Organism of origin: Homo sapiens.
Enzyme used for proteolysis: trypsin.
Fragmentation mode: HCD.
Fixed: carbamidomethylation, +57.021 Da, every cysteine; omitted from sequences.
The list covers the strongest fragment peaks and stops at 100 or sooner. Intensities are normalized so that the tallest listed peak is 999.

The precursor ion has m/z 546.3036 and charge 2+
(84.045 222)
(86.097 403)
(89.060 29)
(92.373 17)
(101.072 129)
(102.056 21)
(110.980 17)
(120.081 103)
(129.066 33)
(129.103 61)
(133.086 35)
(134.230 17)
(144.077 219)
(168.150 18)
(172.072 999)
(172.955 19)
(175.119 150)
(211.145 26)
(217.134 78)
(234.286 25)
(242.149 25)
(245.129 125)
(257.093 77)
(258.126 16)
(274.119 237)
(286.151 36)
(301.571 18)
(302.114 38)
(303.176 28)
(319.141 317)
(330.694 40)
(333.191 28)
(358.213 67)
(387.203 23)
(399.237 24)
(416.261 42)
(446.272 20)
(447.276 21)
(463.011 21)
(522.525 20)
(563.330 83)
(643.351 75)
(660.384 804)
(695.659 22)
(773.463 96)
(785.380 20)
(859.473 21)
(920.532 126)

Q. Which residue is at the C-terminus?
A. Arginine, i.e. R.

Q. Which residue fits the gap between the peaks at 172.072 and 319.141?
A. The distance between the peaks is 147.069, which fits the residue mass of phenylalanine (F), 147.068.

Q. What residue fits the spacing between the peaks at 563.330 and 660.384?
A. The two peaks differ by 97.054; this matches proline (P), residue mass 97.053.

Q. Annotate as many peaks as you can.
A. 84.045: immonium Q-NH3, 86.097: immonium L/I, 101.072: immonium Q, 120.081: immonium F, 144.077: a1, 172.072: b1, 175.119: y1, 211.145: internal-LP, 217.134: internal-PF-CO, 242.149: internal-LQ, 245.129: internal-PF, 286.151: y2-NH3, 302.114: b2-NH3, 303.176: y2, 319.141: b2, 330.694: y5++, 358.213: internal-FLP, 399.237: y3-NH3, 416.261: y3, 563.330: y4, 643.351: y5-NH3, 660.384: y5, 773.463: y6, 920.532: y7

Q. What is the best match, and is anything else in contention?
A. [+43.0058]-QFLPFLQR, probability 99%

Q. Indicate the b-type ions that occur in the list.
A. b1 and b2.